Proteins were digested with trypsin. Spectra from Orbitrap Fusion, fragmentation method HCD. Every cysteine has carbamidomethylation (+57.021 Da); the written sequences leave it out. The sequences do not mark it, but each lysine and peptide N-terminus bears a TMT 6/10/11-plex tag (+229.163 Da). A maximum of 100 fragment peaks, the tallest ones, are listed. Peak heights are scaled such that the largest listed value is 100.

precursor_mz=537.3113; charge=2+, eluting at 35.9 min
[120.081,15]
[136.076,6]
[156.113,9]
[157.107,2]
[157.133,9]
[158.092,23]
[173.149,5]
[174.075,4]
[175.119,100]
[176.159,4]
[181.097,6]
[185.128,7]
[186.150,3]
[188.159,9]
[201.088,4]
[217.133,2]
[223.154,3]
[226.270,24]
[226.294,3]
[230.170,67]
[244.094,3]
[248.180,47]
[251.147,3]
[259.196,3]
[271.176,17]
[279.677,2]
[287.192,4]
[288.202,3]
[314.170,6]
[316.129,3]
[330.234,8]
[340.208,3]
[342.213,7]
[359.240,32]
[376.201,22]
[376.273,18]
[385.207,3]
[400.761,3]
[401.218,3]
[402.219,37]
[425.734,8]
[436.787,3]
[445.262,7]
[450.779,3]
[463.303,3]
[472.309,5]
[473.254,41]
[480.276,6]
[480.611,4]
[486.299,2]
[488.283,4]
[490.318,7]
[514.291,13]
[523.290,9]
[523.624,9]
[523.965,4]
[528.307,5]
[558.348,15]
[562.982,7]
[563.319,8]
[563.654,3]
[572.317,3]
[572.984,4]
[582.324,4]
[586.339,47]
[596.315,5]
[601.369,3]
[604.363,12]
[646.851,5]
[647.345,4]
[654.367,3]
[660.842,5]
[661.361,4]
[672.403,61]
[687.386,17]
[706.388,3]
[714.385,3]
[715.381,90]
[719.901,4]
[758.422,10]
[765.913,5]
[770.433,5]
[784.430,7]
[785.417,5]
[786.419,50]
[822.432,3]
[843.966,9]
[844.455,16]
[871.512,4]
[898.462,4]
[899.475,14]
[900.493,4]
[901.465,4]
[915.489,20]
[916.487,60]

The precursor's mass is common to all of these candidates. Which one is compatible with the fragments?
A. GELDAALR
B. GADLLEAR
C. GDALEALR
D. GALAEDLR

C, which is GDALEALR.

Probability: 0.99
Assignments: 157.107 is y(1)-H2O | 157.133 is int(AL-CO) | 158.092 is y(1)-NH3 | 175.119 is y(1) | 185.128 is int(AL) | 201.088 is int(EA) | 230.170 is whole tag | 259.196 is a(1) | 271.176 is y(2)-NH3 | 287.192 is b(1) | 288.202 is y(2) | 314.170 is int(ALE) | 342.213 is y(3)-NH3 | 359.240 is y(3) | 385.207 is int(ALEA) | 402.219 is b(2) | 445.262 is a(3) | 473.254 is b(3) | 488.283 is y(4) | 528.307 is precursor-H2O^2+ | 558.348 is a(4) | 586.339 is b(4) | 601.369 is y(5) | 672.403 is y(6) | 687.386 is a(5) | 715.381 is b(5) | 758.422 is a(6) | 786.419 is b(6)